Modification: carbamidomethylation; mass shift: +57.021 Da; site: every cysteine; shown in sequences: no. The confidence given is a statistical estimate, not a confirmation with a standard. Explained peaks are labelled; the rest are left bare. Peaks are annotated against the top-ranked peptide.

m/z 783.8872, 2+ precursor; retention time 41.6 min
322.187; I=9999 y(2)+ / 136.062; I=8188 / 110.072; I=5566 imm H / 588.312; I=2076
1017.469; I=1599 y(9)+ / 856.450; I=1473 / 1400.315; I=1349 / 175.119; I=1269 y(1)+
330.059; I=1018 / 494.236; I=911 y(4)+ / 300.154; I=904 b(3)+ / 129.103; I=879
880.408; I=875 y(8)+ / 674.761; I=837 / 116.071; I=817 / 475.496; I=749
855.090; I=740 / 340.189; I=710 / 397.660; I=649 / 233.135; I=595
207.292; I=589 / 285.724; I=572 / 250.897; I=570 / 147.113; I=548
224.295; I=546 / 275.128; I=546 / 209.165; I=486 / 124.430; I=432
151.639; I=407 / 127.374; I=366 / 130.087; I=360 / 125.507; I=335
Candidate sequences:
- GELLHHTLGDGDFR	0.90
Monoisotopic mass: 1565.7587 Da | Precursor error: +0.8 ppm | Matched intensity: 45% | Backbone bonds with an ion: 6 of 13 | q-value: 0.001 | Residues the ladder does not order: G1-L3, L4-H5, T7-D10, G11-D12

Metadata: Protein digestion was performed with trypsin.